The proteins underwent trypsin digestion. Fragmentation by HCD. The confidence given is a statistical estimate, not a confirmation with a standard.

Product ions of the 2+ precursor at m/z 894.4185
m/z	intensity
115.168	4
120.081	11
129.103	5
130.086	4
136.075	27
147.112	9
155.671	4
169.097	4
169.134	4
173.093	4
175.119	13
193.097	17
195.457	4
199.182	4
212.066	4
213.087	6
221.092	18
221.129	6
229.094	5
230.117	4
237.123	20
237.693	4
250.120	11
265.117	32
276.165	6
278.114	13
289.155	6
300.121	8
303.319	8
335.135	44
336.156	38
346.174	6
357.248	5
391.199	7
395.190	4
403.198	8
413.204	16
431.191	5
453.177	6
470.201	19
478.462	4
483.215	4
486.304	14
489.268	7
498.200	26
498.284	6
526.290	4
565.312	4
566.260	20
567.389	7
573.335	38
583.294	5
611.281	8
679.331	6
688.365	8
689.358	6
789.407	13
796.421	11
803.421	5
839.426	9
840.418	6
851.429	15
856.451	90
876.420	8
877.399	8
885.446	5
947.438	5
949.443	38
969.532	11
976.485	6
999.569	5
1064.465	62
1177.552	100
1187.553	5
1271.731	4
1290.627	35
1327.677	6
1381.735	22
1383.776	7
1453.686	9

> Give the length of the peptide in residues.
15 residues in total.

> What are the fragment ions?
m/z 175.119: y1
m/z 276.165: y2
m/z 486.304: y4
m/z 573.335: y5
m/z 688.365: y6
m/z 789.407: y7
m/z 949.443: y8
m/z 1064.465: y9
m/z 1177.552: y10
m/z 1290.627: y11
m/z 1453.686: y12
m/z 221.092: b2
m/z 335.135: b3
m/z 498.200: b4
m/z 611.281: b5
m/z 193.097: a2
m/z 470.201: a4
m/z 250.120: YN-CO internal
m/z 278.114: YN internal
m/z 300.121: DSP internal
m/z 391.199: NYI internal
m/z 413.204: DSPL internal
m/z 136.075: imm(Y)

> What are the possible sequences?
GYNYILDC[+57.0215]TDSPLTR
Confidence in the match: 99%
Not ruled out: none

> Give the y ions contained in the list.
y1, y2, y4, y5, y6, y7, y8, y9, y10, y11 and y12.